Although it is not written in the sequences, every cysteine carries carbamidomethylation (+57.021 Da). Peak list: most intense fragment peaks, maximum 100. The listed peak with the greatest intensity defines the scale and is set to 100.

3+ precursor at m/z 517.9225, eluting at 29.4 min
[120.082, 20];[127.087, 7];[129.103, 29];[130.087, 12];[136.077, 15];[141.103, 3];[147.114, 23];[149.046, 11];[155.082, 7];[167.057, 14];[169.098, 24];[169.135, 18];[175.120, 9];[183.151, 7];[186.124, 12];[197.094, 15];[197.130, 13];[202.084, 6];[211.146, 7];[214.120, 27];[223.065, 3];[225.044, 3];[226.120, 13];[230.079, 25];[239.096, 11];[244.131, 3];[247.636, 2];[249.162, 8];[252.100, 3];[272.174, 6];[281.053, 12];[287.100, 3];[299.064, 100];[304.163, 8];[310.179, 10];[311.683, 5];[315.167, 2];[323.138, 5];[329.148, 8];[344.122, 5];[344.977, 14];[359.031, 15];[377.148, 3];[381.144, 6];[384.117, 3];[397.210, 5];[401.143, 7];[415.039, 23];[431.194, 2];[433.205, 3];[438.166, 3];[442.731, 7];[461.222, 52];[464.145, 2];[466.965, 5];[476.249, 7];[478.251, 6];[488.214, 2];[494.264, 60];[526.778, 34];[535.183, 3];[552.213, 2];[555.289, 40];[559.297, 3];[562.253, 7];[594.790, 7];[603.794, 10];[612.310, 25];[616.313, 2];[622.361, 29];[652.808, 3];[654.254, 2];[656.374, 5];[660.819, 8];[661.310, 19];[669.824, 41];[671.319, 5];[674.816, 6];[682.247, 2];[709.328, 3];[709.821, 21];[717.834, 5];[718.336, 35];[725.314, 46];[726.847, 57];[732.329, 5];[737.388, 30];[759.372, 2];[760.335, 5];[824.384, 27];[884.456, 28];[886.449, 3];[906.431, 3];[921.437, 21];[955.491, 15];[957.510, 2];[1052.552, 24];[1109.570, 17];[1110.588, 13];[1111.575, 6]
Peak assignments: 147.114 (y1), 310.179 (y2), 397.210 (y3), 494.264 (y4), 247.636 (y4++), 622.361 (y5), 311.683 (y5++), 737.388 (y6), 884.456 (y7), 442.731 (y7++), 955.491 (y8), 478.251 (y8++), 1052.552 (y9), 526.778 (y9++), 1109.570 (y10), 555.289 (y10++), 612.310 (y11++), 669.824 (y12++), 726.847 (y13++), 214.120 (b2), 329.148 (b3), 129.103 (y1-H2O), 130.087 (y1-NH3), 476.249 (y4-H2O), 603.794 (y11-NH3++), 660.819 (y12-H2O++), 661.310 (y12-NH3++), 717.834 (y13-H2O++), 718.336 (y13-NH3++), 197.094 (b2-NH3), 186.124 (a2), 127.087 (internal GP-CO), 141.103 (internal PA-CO), 155.082 (internal GP), 169.098 (internal PA), 202.084 (internal ND-CO), 226.120 (internal GPA), 230.079 (internal ND), 244.131 (internal DK), 287.100 (internal DNG), 344.122 (internal NDN), 401.143 (internal NDNG), 431.194 (internal PAFD), 120.082 (Imm-F), 136.077 (Imm-Y)
ID: VNDNGPAFDKPSYK - confident
Error: +5.9 ppm
Explained intensity: 58%
Backbone bonds with an ion: 13 of 13
Protein match: Protocadherin alpha-12 (PCDHA12, Q9UN75)
Location: 235-248
Precursor neutral mass: 1550.746 Da
Residues the ladder does not order: none

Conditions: Derived from Homo sapiens. Precursors were fragmented using HCD.